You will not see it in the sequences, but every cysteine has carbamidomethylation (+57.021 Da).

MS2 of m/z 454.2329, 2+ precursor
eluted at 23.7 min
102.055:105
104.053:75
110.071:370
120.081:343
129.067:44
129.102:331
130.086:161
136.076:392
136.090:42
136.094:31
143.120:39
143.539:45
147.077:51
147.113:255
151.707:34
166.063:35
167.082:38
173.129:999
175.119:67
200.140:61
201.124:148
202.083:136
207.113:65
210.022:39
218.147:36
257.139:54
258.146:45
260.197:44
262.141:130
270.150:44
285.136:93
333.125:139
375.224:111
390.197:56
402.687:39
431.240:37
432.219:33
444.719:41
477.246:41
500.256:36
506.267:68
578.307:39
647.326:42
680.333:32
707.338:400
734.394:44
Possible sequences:
1) SLSNMLDK | 0.98
Elemental formula: C37H66N10O14S; Monoisotopic mass: 906.4481 Da; Mass error: +3.5 ppm; Intensity explained: 54%; Cleavages seen: 5 of 7; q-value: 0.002; Neutral mass: 906.451 Da; Residues whose order the peaks leave open: S1-L2, S3-N4
Marked peaks: 147.113 is y1; 262.141 is y2; 375.224 is y3; 506.267 is y4; 707.338 is y6; 201.124 is b2; 129.102 is y1-H2O; 130.086 is y1-NH3; 270.150 is b3-H2O; 173.129 is a2; 202.083 is int SN; 333.125 is int SNM; 104.053 is imm. M

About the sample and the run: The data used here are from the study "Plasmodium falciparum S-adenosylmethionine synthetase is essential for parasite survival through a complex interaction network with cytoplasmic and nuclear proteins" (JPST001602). The sample: organism: Plasmodium falciparum; strain: NF54; extract: streptavidin pull-down of biotinylated proteins; method: nanoLC-MS/MS Orbitrap Exploris 480 DDA positive mode. The proteins underwent trypsin digestion. Fragmentation type: HCD.